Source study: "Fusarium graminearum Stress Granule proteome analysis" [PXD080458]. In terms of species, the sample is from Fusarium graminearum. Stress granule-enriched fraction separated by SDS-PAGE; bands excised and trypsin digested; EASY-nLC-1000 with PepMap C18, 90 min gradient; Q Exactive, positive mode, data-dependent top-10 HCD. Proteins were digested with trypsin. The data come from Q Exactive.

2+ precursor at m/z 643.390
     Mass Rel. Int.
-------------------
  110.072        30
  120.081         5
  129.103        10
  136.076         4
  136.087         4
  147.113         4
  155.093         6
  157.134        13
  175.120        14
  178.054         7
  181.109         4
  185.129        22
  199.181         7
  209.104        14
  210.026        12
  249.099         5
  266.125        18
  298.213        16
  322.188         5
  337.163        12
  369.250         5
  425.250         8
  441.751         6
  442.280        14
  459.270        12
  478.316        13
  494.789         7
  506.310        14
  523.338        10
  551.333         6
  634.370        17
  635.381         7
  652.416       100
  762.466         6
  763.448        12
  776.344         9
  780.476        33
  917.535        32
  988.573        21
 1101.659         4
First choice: ALIAHQPIPVAR
Estimated probability: 99%
Chemical formula: C59H100N18O14 | Calculated mass: 1284.7666 Da | Explained intensity: 82% | From protein: Ribosome maturation protein SDO1 (FUG_LOCUS507897, A0A2H3FHM4) | Location: 199-210 | Organism: Gibberella zeae | Order taken from the database: A1-L2, P7-I8, P9-A11
Assignments: 110.072 [immonium H] | 157.134 [a2] | 175.120 [y1] | 181.109 [internal-AH-CO] | 185.129 [b2] | 209.104 [internal-AH] | 266.125 [internal-HQ] | 298.213 [b3] | 322.188 [internal-IAH] | 337.163 [internal-AHQ] | 369.250 [b4] | 425.250 [y4-NH3] | 442.280 [y4] | 459.270 [y8++] | 478.316 [a5] | 494.789 [y9++] | 506.310 [b5] | 551.333 [y10++] | 634.370 [b6] | 652.416 [y6] | 763.448 [y7-NH3] | 780.476 [y7] | 917.535 [y8] | 988.573 [y9] | 1101.659 [y10]